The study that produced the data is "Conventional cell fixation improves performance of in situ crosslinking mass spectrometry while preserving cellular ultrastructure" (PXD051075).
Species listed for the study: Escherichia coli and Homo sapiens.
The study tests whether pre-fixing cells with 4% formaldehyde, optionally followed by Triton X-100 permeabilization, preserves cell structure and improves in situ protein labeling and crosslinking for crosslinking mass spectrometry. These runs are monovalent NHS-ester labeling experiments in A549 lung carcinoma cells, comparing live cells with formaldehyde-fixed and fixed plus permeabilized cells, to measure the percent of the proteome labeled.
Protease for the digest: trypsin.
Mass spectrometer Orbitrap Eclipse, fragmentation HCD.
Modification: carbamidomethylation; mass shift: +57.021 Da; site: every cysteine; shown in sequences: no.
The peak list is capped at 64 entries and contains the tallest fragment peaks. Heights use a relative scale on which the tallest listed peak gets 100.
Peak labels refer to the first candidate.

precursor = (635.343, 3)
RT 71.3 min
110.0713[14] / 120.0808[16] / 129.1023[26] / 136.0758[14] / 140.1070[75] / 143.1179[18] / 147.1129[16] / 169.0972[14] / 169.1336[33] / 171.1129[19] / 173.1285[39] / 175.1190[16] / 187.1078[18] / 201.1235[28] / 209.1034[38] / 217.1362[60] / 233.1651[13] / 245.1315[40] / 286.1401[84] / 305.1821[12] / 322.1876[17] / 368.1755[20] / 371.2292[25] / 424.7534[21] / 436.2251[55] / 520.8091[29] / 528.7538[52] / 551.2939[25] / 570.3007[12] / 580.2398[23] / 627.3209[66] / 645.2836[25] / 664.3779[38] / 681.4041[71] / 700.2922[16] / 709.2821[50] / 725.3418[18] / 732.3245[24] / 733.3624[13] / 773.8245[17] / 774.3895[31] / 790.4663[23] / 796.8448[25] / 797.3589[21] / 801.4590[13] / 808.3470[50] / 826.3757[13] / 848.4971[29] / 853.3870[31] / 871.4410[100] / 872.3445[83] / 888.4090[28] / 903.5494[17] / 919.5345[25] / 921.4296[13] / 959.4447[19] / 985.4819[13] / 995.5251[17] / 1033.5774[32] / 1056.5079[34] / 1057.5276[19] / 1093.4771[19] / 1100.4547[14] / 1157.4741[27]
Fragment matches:
  871.4410 y(9)
  627.3209 y(7)
  436.2251 y(9)++
  664.3779 b(7)
  209.1034 b(2)
  1033.5774 b(10)
  774.3895 y(8)
  848.4971 b(8)
  201.1235 y(2)-NH3
  129.1023 y(1)-H2O
  551.2939 b(6)
  919.5345 b(9)
  424.7534 b(8)++
  322.1876 b(3)
  120.0808 imm F
  147.1129 y(1)
  110.0713 imm H
  985.4819 y(10)
  570.3007 y(6)
Candidate: AHLGTALK[Propionyl]ANPFGGASHAK
Estimated confidence: probable, 90%
Formula: C85H134N26O24 | Monoisotopic mass: 1903.0064 Da | Stretches of unproven order: A1-H2, G4-A6, G14-A18